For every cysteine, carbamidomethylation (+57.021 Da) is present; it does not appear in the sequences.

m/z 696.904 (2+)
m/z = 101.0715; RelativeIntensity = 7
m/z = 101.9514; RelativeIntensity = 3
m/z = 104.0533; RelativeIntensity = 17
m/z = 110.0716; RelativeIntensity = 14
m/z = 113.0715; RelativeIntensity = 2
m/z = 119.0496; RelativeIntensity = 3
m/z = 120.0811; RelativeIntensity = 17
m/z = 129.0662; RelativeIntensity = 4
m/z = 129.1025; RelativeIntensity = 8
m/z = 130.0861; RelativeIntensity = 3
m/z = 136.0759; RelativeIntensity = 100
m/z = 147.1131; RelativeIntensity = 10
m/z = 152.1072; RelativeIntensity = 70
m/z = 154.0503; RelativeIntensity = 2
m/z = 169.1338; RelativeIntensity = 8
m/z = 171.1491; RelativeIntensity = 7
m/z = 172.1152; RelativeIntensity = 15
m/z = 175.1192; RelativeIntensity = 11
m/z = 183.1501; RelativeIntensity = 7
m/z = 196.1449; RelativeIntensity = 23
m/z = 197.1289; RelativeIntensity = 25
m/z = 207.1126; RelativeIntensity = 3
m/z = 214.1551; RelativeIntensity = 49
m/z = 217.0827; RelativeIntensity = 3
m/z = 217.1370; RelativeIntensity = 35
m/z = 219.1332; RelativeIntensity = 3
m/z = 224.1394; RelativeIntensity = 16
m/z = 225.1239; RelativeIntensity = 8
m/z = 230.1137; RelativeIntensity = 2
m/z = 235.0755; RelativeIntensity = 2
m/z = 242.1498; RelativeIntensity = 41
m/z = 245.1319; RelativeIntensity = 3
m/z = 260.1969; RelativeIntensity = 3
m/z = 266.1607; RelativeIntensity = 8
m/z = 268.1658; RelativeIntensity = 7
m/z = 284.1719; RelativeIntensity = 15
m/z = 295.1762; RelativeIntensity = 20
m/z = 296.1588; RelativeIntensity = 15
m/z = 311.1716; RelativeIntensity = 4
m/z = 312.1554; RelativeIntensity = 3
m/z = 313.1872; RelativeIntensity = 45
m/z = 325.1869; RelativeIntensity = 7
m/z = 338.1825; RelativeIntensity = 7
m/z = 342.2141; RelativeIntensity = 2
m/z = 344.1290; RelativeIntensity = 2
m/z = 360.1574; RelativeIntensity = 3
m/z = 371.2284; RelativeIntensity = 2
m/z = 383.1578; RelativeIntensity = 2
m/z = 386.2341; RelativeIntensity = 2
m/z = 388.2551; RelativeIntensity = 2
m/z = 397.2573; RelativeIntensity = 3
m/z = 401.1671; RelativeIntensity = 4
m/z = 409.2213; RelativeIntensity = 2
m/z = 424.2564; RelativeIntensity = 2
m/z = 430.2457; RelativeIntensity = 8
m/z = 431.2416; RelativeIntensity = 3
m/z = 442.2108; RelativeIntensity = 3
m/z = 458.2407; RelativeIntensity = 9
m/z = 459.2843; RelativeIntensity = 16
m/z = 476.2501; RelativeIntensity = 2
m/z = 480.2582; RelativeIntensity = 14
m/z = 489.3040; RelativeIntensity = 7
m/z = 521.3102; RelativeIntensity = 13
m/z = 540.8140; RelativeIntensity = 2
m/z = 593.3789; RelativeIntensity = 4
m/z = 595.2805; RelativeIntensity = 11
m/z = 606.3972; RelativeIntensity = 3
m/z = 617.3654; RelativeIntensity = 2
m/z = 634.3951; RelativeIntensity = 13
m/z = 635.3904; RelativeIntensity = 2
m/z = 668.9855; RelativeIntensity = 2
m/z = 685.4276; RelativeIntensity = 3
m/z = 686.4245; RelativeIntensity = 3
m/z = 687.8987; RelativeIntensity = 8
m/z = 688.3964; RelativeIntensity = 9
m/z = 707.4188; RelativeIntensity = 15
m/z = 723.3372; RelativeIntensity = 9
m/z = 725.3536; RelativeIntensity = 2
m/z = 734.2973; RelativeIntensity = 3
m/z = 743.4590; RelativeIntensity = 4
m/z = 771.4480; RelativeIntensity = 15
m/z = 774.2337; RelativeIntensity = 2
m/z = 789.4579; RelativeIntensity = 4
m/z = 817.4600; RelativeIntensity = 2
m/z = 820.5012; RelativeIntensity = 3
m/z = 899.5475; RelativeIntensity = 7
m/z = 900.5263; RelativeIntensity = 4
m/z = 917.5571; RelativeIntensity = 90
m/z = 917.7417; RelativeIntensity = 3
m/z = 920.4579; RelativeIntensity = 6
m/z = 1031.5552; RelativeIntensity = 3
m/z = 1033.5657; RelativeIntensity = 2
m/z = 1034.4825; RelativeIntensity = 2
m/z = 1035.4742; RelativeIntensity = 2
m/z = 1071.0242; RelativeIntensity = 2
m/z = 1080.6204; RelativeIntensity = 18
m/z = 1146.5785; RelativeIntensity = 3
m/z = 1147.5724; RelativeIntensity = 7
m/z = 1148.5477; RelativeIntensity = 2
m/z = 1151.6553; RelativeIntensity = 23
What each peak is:
101.0715	a1
110.0716	H immonium
129.1025	y1-18
130.0861	y1-17
136.0759	Y immonium
147.1131	y1
214.1551	a2
224.1394	b2-18
225.1239	b2-17
242.1498	b2
266.1607	y2-18
284.1719	y2
295.1762	b3-18
296.1588	b3-17
311.1716	internal-NK(cr)
313.1872	b3
325.1869	internal-PIN
397.2573	y3
424.2564	internal-INK(cr)
458.2407	b4-18
459.2843	y7(2+)
476.2501	b4
521.3102	internal-PINK(cr)
540.8140	y8(2+)
593.3789	y4
634.3951	internal-PINK(cr)L
687.8987	p-18(2+)
688.3964	p-17(2+)
707.4188	y5
771.4480	internal-PINK(cr)LH
820.5012	y6
900.5263	y7-17
917.5571	y7
1080.6204	y8
1151.6553	y9
Proposed sequence: QLAYPINK(cr)LHK
Confidence: confident
Could also be: -
Modifications: crotonylation on K8
Molecular formula: C66H105N17O16
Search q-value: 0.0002
Protein: Small ribosomal subunit protein bS6 (rpsF, P0A4D1)
Residues: 46-56
Order taken from the database: Q1-L2

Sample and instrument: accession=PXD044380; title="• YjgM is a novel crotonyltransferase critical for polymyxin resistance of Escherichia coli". This sample is of Escherichia coli origin. Protease used: trypsin. Instrument used: Q Exactive. Fragmentation used: HCD.